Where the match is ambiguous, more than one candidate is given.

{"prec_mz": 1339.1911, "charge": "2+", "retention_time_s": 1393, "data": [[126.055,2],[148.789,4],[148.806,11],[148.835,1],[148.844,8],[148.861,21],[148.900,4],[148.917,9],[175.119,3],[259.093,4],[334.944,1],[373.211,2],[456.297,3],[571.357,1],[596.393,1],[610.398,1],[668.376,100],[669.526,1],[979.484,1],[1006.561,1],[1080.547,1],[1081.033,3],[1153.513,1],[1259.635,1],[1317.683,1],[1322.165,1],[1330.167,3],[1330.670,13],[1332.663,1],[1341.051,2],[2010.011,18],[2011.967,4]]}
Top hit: VISRPDPAAVAQQQMQQQAAQQQR (uncertain)
Labelled peaks:
y1	175.119
b4	456.297
b6	668.376
b10	1006.561
p-18^2	1330.167
p-17^2	1330.670
y18	2010.011

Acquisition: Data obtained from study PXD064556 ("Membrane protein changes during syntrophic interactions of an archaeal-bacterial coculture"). Species listed for the study: Nitratidesulfovibrio vulgaris str. Hildenborough and Methanococcus maripaludis S2. enzyme=trypsin. The fragmentation method was HCD, and the measurements were made on Orbitrap Exploris 480.